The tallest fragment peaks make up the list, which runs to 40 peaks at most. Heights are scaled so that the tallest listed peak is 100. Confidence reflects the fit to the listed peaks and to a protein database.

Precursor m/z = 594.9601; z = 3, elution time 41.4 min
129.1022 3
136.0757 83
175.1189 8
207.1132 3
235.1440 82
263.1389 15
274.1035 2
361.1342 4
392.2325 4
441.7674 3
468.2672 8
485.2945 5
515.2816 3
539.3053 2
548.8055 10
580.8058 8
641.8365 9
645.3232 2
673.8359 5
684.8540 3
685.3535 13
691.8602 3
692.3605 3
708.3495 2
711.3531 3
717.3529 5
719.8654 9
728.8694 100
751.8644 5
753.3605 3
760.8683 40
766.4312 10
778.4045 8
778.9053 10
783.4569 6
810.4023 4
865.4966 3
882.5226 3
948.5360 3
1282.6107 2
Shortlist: {"YVSSGEMM(ox)VGGLAPGRR": "probable, 85%", "YVSSGEM(ox)MVGGLAPGRR": "outside chance, 10%"}
Modified residues: oxidation on M8
Chemical formula: C74H123N23O24S2
Theoretical neutral mass: 1781.8553 Da
Backbone bonds with an ion: 11 of 16
Stretches of unproven order: G10-A13, P14-R16
Assignments (top candidate): y(1) = 175.1189; y(4) = 485.2945; y(8) = 783.4569; y(8)++ = 392.2325; y(9) = 882.5226; y(9)++ = 441.7674; y(10)++ = 515.2816; y(11)++ = 580.8058; y(12)++ = 645.3232; y(13)++ = 673.8359; y(14)++ = 717.3529; y(15)++ = 760.8683; y(16)++ = 810.4023; b(2) = 263.1389; y(4)-NH3 = 468.2672; y(5)-NH3 = 539.3053; y(8)-NH3 = 766.4312; y(9)-NH3 = 865.4966; y(11)-CH4SO++ = 548.8055; y(13)-CH4SO++ = 641.8365; y(14)-CH4SO++ = 685.3535; y(14)-H2O++ = 708.3495; y(15)-CH4SO++ = 728.8694; y(15)-H2O++ = 751.8644; y(16)-CH4SO++ = 778.4045; a(2) = 235.1440; internal SGE = 274.1035; internal SSGE = 361.1342; imm Y = 136.0757; y(16)-CH4SO++ iso1 = 778.9053

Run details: Taxonomy: Homo sapiens. Recorded for this sample: clinical group: histologically normal; time: adult; material: spinal cord; extract: basic reversed-phase peptide fractionation; method: basic reversed-phase fractionation, LTQ Orbitrap Elite; fraction: 17. Fragmentation by HCD.